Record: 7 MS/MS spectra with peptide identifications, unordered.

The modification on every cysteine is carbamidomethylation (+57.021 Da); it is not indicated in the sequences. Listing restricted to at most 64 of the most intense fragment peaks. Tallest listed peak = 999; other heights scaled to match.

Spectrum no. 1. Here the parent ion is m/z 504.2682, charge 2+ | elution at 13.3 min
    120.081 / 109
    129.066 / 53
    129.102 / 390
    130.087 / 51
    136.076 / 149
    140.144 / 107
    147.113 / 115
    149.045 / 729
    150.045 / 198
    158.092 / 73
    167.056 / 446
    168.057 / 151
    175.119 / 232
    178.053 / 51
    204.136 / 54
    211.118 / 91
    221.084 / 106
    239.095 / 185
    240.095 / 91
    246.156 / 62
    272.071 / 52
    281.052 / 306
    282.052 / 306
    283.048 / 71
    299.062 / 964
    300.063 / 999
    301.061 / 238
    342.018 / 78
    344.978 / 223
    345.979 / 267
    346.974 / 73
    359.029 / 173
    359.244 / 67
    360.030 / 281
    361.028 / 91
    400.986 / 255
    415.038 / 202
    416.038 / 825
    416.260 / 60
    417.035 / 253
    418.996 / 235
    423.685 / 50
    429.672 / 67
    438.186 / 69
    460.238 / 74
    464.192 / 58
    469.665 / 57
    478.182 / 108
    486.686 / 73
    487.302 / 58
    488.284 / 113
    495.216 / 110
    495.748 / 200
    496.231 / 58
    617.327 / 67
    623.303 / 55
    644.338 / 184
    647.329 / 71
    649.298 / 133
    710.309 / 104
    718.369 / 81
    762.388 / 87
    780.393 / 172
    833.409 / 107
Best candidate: ARYEEIAR
Probability: 90%
Next best: nothing close
Formula: C43H70N14O14 | Protein's organism: Homo sapiens | Order taken from the database: A1-R2
Assigned peaks:
y1+: 175.119
y2+: 246.156
y3+: 359.244
y4+: 488.284
y5+: 617.327
y6+: 780.393
b5+: 649.298
b6+: 762.388
b7+: 833.409
y1-NH3+: 158.092
y7-NH3++: 460.238
b2-NH3+: 211.118
parent-NH3++: 495.748
Y immonium: 136.076

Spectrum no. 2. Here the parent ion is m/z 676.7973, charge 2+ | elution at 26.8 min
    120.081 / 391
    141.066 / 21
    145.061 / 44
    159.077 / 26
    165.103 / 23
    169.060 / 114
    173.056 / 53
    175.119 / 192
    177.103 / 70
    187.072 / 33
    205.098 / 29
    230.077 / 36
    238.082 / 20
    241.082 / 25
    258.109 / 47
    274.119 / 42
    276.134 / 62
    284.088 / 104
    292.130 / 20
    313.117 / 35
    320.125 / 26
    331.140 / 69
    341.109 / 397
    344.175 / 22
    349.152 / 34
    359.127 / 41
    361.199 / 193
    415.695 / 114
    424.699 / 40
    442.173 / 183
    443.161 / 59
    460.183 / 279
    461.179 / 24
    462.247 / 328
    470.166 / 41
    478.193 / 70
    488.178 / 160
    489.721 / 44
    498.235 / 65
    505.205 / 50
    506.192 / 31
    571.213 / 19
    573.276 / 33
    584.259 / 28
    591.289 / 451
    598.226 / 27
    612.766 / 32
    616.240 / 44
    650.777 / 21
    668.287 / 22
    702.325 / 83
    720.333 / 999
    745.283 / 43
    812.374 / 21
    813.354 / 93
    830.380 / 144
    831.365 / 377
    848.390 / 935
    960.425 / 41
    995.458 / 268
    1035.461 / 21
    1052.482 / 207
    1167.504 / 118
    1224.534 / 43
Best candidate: EGNGFQEETWR
Probability: 99%
Next best: nothing close
Formula: C58H81N17O21 | Protein's organism: Homo sapiens | Order taken from the database: E1-G2
Assigned peaks:
y1+: 175.119
y2+: 361.199
y3+: 462.247
y4+: 591.289
y5+: 720.333
y6+: 848.390
y6++: 424.699
y7+: 995.458
y7++: 498.235
y8+: 1052.482
b2+: 187.072
b5+: 505.205
y2-NH3+: 344.175
y4-H2O+: 573.276
y5-H2O+: 702.325
y6-H2O+: 830.380
y6-NH3+: 831.365
y6-H2O++: 415.695
y7-NH3++: 489.721
y8-NH3+: 1035.461
b2-H2O+: 169.060
b3-NH3+: 284.088
b4-NH3+: 341.109
b5-NH3+: 488.178
b6-NH3+: 616.240
b7-NH3+: 745.283
a2+: 159.077
parent-NH3++: 668.287
int. GF-CO: 177.103
int. GF: 205.098
int. QE: 258.109
int. FQ: 276.134
F immonium: 120.081

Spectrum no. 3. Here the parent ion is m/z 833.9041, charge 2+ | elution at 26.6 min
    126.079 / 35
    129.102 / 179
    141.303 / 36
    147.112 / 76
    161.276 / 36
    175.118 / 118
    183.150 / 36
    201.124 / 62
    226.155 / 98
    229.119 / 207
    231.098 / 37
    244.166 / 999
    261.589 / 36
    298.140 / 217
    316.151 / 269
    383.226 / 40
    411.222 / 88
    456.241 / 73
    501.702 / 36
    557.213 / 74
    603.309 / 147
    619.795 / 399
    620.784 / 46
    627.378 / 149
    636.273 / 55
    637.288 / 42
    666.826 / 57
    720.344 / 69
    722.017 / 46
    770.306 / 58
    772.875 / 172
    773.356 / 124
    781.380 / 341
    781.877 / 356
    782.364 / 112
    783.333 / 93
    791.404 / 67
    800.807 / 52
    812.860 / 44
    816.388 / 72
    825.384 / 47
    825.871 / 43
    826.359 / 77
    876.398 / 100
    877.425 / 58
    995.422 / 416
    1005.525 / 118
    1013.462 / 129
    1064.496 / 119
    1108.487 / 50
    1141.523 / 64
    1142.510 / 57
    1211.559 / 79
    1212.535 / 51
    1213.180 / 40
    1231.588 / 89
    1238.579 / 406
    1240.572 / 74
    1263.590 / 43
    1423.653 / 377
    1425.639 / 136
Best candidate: VESLPGAHGTDFPDPK
Probability: 99%
Next best: nothing close
Formula: C74H111N19O25 | Protein's organism: Homo sapiens | Order taken from the database: V1-E2, G6-A7, G9-D11, P13-D14
Assigned peaks:
y1+: 147.112
y2+: 244.166
y4+: 456.241
y5+: 603.309
y8+: 876.398
y9+: 1013.462
y11+: 1141.523
y12+: 1238.579
y12++: 619.795
b2+: 229.119
b3+: 316.151
b8+: 791.404
b11+: 1064.496
b12+: 1211.559
b14+: 1423.653
y1-H2O+: 129.102
y2-H2O+: 226.155
b3-H2O+: 298.140
b4-H2O+: 411.222
a2+: 201.124
parent-NH3++: 825.384

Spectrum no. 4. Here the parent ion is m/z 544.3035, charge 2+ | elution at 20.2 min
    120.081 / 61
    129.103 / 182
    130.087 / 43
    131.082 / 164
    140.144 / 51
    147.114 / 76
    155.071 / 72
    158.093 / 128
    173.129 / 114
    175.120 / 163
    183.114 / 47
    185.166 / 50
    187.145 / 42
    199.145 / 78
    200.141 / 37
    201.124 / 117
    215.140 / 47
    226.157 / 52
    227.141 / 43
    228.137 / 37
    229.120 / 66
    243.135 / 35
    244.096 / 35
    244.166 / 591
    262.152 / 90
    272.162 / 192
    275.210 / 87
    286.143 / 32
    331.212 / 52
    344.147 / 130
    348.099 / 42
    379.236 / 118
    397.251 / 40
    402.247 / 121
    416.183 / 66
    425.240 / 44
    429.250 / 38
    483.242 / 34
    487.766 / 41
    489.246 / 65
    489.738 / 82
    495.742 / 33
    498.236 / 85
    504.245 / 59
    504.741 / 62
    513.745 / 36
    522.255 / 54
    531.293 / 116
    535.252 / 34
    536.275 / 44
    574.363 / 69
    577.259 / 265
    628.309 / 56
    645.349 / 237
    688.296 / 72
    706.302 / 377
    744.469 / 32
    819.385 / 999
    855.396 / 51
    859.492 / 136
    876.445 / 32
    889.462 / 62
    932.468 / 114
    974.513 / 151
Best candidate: IDDVAALDKK
Probability: 90%
Next best: nothing close
Formula: C47H82N12O17 | Protein's organism: Homo sapiens | Order taken from the database: V4-A5, A6-D8
Assigned peaks:
y1+: 147.114
y2+: 275.210
y5+: 574.363
y7+: 744.469
y8+: 859.492
y9+: 974.513
y9++: 487.766
b2+: 229.120
b3+: 344.147
y1-H2O+: 129.103
y1-NH3+: 130.087
a2+: 201.124

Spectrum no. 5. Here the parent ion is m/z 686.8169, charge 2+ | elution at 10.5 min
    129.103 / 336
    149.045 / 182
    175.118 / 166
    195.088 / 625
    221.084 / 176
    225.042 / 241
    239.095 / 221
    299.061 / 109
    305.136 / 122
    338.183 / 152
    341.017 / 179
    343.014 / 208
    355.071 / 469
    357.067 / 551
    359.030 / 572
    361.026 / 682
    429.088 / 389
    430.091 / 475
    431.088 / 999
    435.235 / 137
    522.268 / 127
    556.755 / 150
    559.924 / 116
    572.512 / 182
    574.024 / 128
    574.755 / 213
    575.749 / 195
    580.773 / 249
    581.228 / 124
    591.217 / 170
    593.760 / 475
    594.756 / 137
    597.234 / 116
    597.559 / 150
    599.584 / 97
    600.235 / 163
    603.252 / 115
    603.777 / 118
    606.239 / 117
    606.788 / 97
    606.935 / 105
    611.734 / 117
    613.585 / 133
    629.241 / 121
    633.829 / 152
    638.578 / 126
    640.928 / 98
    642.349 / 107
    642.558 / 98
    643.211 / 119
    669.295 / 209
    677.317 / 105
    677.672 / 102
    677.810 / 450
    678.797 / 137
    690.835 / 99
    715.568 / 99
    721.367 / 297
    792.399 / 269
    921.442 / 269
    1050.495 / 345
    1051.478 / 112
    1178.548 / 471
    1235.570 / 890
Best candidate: HGQEEAAQSPYR
Probability: 99%
Next best: nothing close
Formula: C57H85N19O21 | Protein's organism: Homo sapiens | Order taken from the database: A7-Q8
Assigned peaks:
y1+: 175.118
y2+: 338.183
y3+: 435.235
y4+: 522.268
y6+: 721.367
y7+: 792.399
y8+: 921.442
y9+: 1050.495
y10+: 1178.548
y11+: 1235.570
b2+: 195.088
b5+: 581.228
y10-H2O++: 580.773
b3-H2O+: 305.136
parent-H2O++: 677.810

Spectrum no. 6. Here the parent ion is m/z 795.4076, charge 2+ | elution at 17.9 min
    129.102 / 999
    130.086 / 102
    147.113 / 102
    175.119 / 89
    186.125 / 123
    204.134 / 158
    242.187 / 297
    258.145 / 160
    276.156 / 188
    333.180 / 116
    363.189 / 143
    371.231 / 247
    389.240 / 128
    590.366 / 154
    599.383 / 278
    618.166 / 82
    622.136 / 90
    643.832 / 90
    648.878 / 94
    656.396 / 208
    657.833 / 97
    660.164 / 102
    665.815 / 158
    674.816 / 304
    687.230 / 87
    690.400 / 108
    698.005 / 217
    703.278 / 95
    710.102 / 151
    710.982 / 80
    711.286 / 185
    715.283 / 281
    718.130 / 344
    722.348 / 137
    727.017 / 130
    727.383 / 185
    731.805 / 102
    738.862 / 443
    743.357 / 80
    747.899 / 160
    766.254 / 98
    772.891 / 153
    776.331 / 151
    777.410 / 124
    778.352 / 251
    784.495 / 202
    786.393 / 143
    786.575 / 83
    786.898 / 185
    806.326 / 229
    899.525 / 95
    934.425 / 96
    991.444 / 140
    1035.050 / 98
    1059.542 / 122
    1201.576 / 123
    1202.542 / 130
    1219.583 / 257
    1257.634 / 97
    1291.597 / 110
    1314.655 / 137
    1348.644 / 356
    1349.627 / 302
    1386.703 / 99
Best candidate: IKEKGNPEDFVEGK
Probability: 90%
Next best: nothing close
Formula: C70H112N18O24 | Protein's organism: Homo sapiens | Order taken from the database: K4-V11
Assigned peaks:
y1+: 147.113
y2+: 204.134
y3+: 333.180
y11+: 1219.583
y12+: 1348.644
y12++: 674.816
y13++: 738.862
b2+: 242.187
b3+: 371.231
b11+: 1257.634
b12+: 1386.703
b13++: 722.348
y1-H2O+: 129.102
y1-NH3+: 130.086
y2-H2O+: 186.125
y11-H2O+: 1201.576
y12-H2O++: 665.815
parent-H2O++: 786.393
parent-NH3++: 786.898

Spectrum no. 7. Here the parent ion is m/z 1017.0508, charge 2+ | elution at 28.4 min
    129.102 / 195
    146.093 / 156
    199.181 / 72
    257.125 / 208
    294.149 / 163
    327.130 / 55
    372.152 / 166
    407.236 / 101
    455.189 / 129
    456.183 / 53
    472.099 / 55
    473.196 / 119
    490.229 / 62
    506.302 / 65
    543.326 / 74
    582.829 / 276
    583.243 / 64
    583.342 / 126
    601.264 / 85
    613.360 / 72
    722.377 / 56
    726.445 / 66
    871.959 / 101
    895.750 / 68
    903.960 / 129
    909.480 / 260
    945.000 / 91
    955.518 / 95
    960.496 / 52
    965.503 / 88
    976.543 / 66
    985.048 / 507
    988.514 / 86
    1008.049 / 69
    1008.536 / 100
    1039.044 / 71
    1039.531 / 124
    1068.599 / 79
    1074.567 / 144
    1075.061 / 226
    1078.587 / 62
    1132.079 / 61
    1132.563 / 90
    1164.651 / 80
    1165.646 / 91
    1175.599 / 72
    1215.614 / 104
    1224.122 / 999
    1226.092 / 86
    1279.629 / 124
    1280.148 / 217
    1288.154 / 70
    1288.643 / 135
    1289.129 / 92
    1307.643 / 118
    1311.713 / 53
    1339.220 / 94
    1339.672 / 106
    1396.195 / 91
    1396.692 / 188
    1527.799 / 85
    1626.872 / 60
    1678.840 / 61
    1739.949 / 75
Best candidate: IIKEEINDIKDTDVIM(ox)K
Probability: 99%
Next best: nothing close
Formula: C88H153N21O31S | Protein's organism: Homo sapiens | Order taken from the database: N7-D8, K10-D11, T12-D13, M16-K17
Assigned peaks:
y2+: 294.149
y3+: 407.236
y4+: 506.302
y6+: 722.377
y8+: 965.503
y9+: 1078.587
y11+: 1307.643
y14+: 1678.840
y15++: 903.960
y16++: 960.496
b5+: 613.360
b6+: 726.445
b8+: 955.518
b9+: 1068.599
b11+: 1311.713
b13+: 1527.799
b14+: 1626.872
b15+: 1739.949
y1-H2O+: 129.102
y10-H2O+: 1175.599
a2+: 199.181
parent-CH4SO++: 985.048
parent-H2O++: 1008.049
parent-NH3++: 1008.536

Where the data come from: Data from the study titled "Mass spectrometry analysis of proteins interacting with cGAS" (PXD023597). The sample comes from Homo sapiens. Sample conditions: strain: HEK293A; material: cell lysate immunoprecipitate; extract: S-protein agarose pull-down, SDS-PAGE gel slices, trypsin digest. Digestion of the proteins employed trypsin. Fragmentation by HCD; spectra measured on LTQ Orbitrap Elite.